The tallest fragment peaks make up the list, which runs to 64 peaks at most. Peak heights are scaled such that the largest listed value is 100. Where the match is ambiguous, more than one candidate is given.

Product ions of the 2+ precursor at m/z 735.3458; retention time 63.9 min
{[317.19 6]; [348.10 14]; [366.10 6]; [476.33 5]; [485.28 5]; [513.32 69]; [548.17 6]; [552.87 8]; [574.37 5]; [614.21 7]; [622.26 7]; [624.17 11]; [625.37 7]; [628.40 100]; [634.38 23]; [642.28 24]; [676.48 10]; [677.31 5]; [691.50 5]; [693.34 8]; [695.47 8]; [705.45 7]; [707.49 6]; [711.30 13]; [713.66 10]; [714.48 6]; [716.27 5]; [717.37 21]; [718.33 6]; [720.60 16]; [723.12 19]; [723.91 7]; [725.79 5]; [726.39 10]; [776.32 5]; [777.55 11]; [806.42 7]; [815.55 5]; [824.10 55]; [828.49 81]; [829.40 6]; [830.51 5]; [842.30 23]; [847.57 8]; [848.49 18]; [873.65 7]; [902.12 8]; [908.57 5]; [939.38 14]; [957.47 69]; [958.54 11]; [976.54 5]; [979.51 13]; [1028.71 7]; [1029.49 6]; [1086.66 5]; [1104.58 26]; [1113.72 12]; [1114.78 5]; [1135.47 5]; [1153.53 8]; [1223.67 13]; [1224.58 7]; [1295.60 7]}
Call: DSYFESIDPVAAR
Confidence: almost certain, 99%
Other possibilities: none found
Modifications: none | Formula: C65H96N16O23 | Calculated mass: 1468.6834 Da | Mass error: -4.3 ppm | Intensity explained: 60% | Bond coverage: 9 of 12 | Measured neutral mass: 1468.677 Da | Order taken from the database: D1-S2, S6-I7, P9-V10
Marked peaks:
y3 317.19
y5 513.32
y6 628.40
y8 828.49
y9 957.47
y10 1104.58
y10^2+ 552.87
y11^2+ 634.38
b3 366.10
b5 642.28
b7 842.30
b10 1153.53
b11 1224.58
b12 1295.60
y10-H2O 1086.66
b3-H2O 348.10
b5-H2O 624.17
b6-H2O 711.30
b8-H2O 939.38
b10-H2O 1135.47
a4 485.28
a5 614.21
precursor-H2O^2+ 726.39
y8 13C 829.40
y9 13C 958.54

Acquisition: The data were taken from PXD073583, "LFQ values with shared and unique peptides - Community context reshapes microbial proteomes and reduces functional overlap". Digest: trypsin. Note that fragmentation was by CID. Fragment masses are of low resolution, good to about 0.5 m/z.